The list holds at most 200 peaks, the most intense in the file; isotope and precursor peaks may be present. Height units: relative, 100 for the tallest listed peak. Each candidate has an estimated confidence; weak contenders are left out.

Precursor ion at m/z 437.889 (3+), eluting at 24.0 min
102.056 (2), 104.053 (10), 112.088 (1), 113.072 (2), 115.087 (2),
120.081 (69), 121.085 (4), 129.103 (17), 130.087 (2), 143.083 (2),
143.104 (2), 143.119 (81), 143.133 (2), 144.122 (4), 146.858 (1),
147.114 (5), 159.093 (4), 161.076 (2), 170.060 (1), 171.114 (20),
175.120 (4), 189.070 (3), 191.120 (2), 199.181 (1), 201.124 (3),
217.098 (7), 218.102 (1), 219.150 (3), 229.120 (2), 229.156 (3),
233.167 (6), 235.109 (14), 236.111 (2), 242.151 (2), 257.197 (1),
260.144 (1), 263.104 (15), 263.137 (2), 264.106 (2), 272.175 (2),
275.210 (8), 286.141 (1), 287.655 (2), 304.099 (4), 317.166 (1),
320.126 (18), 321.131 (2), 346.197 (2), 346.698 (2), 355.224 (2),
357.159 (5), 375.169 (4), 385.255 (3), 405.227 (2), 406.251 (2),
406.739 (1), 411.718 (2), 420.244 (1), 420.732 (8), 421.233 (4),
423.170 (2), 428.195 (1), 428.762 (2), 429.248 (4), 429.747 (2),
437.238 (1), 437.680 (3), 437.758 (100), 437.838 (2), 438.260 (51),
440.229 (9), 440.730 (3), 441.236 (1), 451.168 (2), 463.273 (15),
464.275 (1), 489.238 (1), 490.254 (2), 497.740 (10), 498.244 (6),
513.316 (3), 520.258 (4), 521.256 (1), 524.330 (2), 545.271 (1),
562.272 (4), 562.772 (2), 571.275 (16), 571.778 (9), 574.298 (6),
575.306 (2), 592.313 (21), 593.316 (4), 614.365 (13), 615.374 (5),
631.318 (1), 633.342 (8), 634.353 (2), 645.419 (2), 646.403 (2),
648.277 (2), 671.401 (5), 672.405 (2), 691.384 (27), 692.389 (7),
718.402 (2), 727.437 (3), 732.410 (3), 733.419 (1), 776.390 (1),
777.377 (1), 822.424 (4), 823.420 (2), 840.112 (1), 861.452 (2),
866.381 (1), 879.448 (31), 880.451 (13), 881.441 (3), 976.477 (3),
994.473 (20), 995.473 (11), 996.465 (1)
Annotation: 102.056: immonium E; 104.053: immonium M; 120.081: immonium F; 121.085: immonium F 13C; 129.103: y1-H2O; 130.087: y1-NH3; 143.119: a2; 144.122: a2 13C; 147.114: y1; 161.076: GM-CO internal; 171.114: b2; 189.070: GM internal; 201.124: VE-CO internal; 229.120: VE internal; 235.109: FD-CO internal; 236.111: FD-CO internal 13C; 257.197: y2-H2O; 260.144: MK internal; 263.104: FD internal; 264.106: FD internal 13C; 275.210: y2; 286.141: VEG internal; 287.655: y5-H2O^2; 304.099: DGM internal; 317.166: GMK internal; 320.126: FDG internal; 321.131: FDG internal 13C; 346.197: y6^2; 406.251: y3; 411.718: y7^2; 440.229: y8^2; 440.730: y8^2 13C; 441.236: y8^2 13C2; 451.168: FDGM internal; 463.273: y4; 464.275: y4 13C; 497.740: y9^2; 498.244: y9^2 13C; 562.272: y10-H2O^2; 562.772: y10-H2O^2 13C; 571.275: y10^2; 571.778: y10^2 13C; 574.298: y5-H2O; 575.306: y5-H2O 13C; 592.313: y5; 593.316: y5 13C; 691.384: y6; 692.389: y6 13C; 822.424: y7; 823.420: y7 13C; 879.448: y8; 880.451: y8 13C; 994.473: y9; 995.473: y9 13C
Best candidate: AVFDGMVEGMKK (high, 99%)
Modified residues: none; Calculated mass: 1310.6363 Da; Intensity explained: 61%; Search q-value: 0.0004; Protein match: Cobalamin-binding protein (GFC01_15175, A0A6N7IU40); Location: 42-53; Measured neutral mass: 1310.645 Da

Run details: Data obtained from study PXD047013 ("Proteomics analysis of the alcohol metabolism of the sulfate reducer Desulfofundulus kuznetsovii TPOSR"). The sample was sourced from Desulfofundulus sp. TPOSR. Digestion: trypsin. Run on Orbitrap Exploris 480, fragmented with HCD.